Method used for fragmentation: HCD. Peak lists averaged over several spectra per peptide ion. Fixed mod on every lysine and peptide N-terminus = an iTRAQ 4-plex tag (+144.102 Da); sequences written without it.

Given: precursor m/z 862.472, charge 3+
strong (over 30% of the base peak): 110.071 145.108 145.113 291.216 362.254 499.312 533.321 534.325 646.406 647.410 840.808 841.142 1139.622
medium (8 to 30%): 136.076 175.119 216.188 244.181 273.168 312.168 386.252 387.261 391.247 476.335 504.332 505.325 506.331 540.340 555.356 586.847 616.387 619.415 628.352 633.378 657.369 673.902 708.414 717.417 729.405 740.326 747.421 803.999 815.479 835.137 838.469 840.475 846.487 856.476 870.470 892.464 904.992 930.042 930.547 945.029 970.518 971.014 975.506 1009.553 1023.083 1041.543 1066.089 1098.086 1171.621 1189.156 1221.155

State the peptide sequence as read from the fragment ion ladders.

Precursor m/z = 862.472, charge = 3+, neutral mass = 2584.394 Da.

y ladder as read from the C-terminus, with water plus a proton (19.018) as the base:
y1 291.216: +272.198 = K(+144.10)
y2 362.254: +71.038 = A
y3 499.312: +137.058 = H
y4 628.352: +129.040 = E
y5 729.405: +101.053 = T
y6 892.464: +163.059 = Y
The last y ion falls 1692.94 short of MH+, which corresponds to a gap (residues unknown)

Here is the b series, read from the N-terminus and starting from a proton (1.007):
b1 244.181: +243.174 = V with the terminal +144.10
b2 391.247: +147.066 = F
b3 504.332: +113.085 = L/I
b4 633.378: +129.046 = E
b5 747.421: +114.043 = N
b6 846.487: +99.066 = V

The complement of y 892.464 lies 847.46 from b 846.487: a gap (residues unknown)

These singly charged ions give only part of the sequence: VFLENV<gap 847.46>YTEHAK. Any L could be I.

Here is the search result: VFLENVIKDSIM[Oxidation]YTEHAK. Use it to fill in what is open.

IK[iTRAQ4plex]DSIM[Oxidation] weighs 847.460, for the gap of 847.46.
Calculated mass 2584.394 Da; observed 2584.394 Da.

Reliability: confident, 99%
Fragment assignments:
110.071,imm(H)
136.076,imm(Y)
145.108,tag ion
244.181,b1
291.216,y1
362.254,y2
391.247,b2
476.335,a3
499.312,y3
504.332,b3
616.387,b8++
628.352,y4
633.378,b4
673.902,b9++
708.414,b10-H2O++
717.417,b10++
729.405,y5
747.421,b5
838.469,b12-H2O++
841.142,precursor-CH4SO+++
846.487,b6
856.476,precursor-H2O+++
870.470,y12++
892.464,y6
970.518,b14-H2O++
971.014,b14-NH3++
975.506,y7-CH4SO
1009.553,y15-CH4SO++
1041.543,y15++
1066.089,y16-CH4SO++
1098.086,y16++
1139.622,y17-CH4SO++
1171.621,y17++